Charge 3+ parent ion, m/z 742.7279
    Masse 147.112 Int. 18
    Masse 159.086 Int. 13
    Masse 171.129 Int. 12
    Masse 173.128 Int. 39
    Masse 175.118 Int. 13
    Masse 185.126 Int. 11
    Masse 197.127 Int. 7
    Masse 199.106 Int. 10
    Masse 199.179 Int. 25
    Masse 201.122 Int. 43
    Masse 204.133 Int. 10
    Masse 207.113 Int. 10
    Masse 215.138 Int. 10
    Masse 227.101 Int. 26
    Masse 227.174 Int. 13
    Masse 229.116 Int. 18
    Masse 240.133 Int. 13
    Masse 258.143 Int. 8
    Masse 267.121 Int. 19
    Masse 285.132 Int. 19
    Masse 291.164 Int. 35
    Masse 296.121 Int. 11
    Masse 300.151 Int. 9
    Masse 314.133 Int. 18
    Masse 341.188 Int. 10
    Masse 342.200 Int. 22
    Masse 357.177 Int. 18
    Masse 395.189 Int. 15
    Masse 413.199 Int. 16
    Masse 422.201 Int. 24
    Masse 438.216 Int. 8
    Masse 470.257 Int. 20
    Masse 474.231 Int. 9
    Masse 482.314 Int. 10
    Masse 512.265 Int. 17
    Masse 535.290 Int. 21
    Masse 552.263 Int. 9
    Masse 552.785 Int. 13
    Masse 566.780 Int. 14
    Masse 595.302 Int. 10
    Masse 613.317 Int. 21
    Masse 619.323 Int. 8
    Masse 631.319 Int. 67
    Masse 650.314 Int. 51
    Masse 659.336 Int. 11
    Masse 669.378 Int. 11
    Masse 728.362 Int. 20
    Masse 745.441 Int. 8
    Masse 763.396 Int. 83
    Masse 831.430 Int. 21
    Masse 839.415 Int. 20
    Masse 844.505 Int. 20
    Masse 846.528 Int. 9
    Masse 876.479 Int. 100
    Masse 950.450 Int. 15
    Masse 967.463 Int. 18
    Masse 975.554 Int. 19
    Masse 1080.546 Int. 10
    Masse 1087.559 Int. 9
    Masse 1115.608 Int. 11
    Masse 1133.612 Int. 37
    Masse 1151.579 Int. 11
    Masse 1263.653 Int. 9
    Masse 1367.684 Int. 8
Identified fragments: 147.112 = y1, 173.128 = a2, 199.106 = int TP, 199.179 = int LL-CO, 201.122 = b2, 204.133 = y2, 227.101 = int PE, 227.174 = int LL, 229.116 = int LD, 291.164 = y3, 296.121 = int PES-H2O, 314.133 = int PES, 342.200 = int LLD, 413.199 = int PESV, 422.201 = y4, 512.265 = int PESVV, 535.290 = y5, 595.302 = b6-H2O, 613.317 = b6, 650.314 = y6, 659.336 = int PESVVF, 763.396 = y7, 876.479 = y8, 975.554 = y9, 1115.608 = y11-H2O, 1133.612 = y11, 1263.653 = y12-NH3
Rank 1: VTPESVVFSFGTVLLDLMSGK
Estimated confidence: 0.99
Other contenders: none found
Modified residues: none
Formula: C102H164N22O31S
Mass error: -1.6 ppm
Bond coverage: 12 of 20
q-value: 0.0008
Order taken from the database: V1-T2, P3-V6, V7-F10, G11-T12
Another precursor seems to contribute: EKPVVAILLLALQSTVEFEK/3 at m/z 743.10, with 258.143 = b2, 552.263 = y4, 839.415 = y7, 967.463 = y8, 1080.546 = y9

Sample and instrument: Sample species: Arabidopsis thaliana. Conditions of this sample: strain: PSB-D; material: cell suspension culture. Peptides were produced with trypsin as the protease. The instrument was Q Exactive.